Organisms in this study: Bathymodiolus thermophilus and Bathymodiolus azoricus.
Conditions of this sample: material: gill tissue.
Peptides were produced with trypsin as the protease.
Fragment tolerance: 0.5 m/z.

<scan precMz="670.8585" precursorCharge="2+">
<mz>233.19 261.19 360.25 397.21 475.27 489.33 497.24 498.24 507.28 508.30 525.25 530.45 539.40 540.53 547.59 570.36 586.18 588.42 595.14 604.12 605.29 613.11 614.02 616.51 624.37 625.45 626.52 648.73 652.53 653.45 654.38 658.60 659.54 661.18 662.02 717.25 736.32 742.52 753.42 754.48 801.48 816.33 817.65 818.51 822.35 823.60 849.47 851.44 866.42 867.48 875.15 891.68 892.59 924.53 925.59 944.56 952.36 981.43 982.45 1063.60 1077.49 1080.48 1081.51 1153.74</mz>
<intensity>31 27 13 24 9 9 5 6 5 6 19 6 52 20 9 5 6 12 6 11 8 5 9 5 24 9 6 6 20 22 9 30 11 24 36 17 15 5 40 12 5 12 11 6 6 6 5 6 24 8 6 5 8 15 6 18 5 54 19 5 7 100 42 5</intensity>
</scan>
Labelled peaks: y3 (397.21), y4 (525.25), y5 (624.37), y6 (753.42), y7 (866.42), y8 (981.43), y9 (1080.48), b2 (261.19), b3 (360.25), b4 (475.27), b5 (588.42), b6 (717.25), b7 (816.33), b8 (944.56), y4-H2O (507.28), y4-NH3 (508.30), y6-NH3 (736.32), y7-NH3 (849.47), y9-NH3 (1063.60), b5-H2O (570.36), a2 (233.19), precursor-H2O^2 (662.02), y5 13C (625.45), y6 13C (754.48), y7 13C (867.48), y8 13C (982.45), y9 13C (1081.51)
Match: FIVDLEVQSYK
Assignment confidence: 99%
Error: +0.1 ppm
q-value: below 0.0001
Measured neutral mass: 1339.702 Da
Order taken from the database: F1-I2, S9-K11